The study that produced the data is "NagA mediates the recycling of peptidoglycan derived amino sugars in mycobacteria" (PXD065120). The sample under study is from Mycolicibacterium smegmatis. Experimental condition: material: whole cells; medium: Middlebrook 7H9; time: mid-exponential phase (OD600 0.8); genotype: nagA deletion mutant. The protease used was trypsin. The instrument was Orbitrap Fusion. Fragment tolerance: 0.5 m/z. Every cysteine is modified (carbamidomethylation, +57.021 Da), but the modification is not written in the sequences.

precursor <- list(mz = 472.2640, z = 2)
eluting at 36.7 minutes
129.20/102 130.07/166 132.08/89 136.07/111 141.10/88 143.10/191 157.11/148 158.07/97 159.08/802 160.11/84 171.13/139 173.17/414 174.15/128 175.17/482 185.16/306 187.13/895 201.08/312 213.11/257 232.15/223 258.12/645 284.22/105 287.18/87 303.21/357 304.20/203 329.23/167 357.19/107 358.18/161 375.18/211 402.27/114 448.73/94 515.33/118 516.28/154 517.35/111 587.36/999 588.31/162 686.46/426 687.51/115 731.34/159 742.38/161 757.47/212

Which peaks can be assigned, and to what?
157.11: y1-H2O, 159.08: a2, 175.17: y1, 187.13: b2, 258.12: b3, 287.18: y2-NH3, 304.20: y2, 329.23: a4, 357.19: b4, 358.18: y3-NH3, 375.18: y3, 587.36: y5, 588.31: y5 M+1, 686.46: y6, 687.51: y6 M+1, 757.47: y7

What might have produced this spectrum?
DAAVLVAER (0.99)

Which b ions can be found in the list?
b2, b3 and b4.

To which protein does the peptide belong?
Phenylalanine--tRNA ligase alpha subunit (pheS, I7FN65), residues 101 to 109.

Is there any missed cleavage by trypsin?
It has none.